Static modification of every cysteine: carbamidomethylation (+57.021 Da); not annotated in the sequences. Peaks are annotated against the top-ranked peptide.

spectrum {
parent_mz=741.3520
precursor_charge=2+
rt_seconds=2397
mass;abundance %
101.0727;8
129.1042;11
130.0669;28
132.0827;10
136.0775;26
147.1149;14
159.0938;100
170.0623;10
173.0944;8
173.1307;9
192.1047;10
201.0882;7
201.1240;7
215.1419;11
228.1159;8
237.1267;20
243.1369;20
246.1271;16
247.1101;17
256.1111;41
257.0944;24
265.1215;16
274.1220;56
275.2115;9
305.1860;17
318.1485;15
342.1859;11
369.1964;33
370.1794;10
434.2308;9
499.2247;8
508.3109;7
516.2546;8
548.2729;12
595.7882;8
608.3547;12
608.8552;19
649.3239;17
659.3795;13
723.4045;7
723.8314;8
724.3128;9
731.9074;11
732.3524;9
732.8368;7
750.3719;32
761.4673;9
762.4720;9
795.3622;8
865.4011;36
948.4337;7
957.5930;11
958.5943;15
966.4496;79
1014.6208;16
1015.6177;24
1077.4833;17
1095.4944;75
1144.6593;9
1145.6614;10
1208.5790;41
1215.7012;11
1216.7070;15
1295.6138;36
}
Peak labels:
y1 +K: 147.1149
y3 +GT: 305.1860
y4 +E: 434.2308
y5 +N: 548.2729
y6 +T: 649.3239
y7 +T: 750.3719
y8 +D: 865.4011
y9 +T: 966.4496
y10 +E: 1095.4944
y11 +I: 1208.5790
y12 +S: 1295.6138
b2 +WS: 274.1220
b4 +IE: 516.2546
y1-H2O: 129.1042
y9-H2O: 948.4337
y10-H2O: 1077.4833
y11-H2O++: 595.7882
b2-H2O: 256.1111
b3-H2O: 369.1964
a2: 246.1271
precursor-H2O++: 732.3524
precursor-NH3++: 732.8368
int. SI-CO: 173.1307
int. SI: 201.1240
int. IE-CO: 215.1419
int. IE: 243.1369
Imm-W: 159.0938
Ranking:
  WSIETDTTNEGTK [99%]
Share of listed intensity explained: 61%; Protein match: Glucokinase (CKN69_12255, A0A2R8A1F2); Protein positions: 30-42; Taxon: Carnobacterium divergens; Measured neutral mass: 1480.689 Da

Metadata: Digestion enzyme: trypsin. Mass spectrometer: Q Exactive HF-X. Fragmentation method: HCD.